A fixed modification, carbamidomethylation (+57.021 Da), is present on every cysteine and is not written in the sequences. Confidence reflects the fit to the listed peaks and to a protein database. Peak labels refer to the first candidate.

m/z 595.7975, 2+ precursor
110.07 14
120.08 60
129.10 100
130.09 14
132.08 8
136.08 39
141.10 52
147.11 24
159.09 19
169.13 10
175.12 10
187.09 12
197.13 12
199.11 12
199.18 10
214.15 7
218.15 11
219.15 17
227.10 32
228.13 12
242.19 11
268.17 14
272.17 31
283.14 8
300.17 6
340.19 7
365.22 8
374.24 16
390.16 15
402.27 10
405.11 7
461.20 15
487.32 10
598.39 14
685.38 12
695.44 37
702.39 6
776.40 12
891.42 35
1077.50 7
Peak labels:
mz,ion
129.10,y1-H2O
130.09,y1-NH3
147.11,y1
159.09,imm W
228.13,int(LGG)
242.19,y2-H2O
272.17,a2
300.17,b2
374.24,y4
405.11,int(DCE)
487.32,y5
776.40,y7
891.42,y8
1077.50,y9
Top candidate: LWDCELGGIK (0.50); alternatively LWDCELGGLK (0.50)
These differ only by I and L, which have the same mass.
Observed mass: 1189.580 Da

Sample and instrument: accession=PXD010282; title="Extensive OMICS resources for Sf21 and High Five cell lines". The study covers Spodoptera frugiperda and Trichoplusia ni. Proteogenomic resource study building genome assemblies and gene predictions for the insect cell lines Sf21 (Spodoptera frugiperda) and High Five (Trichoplusia ni). Deep proteomes of each cell line were acquired to validate predicted genes; there is no experimental treatment. Recorded for this sample: strain: Sf21; material: cells; extract: tryptic peptides, high pH reversed-phase prefractionated; method: MaxQuant Andromeda peak list, HCD FTMS. Digest: trypsin. Fragment peaks have been charge-reduced to 1+ wherever their charge could be determined.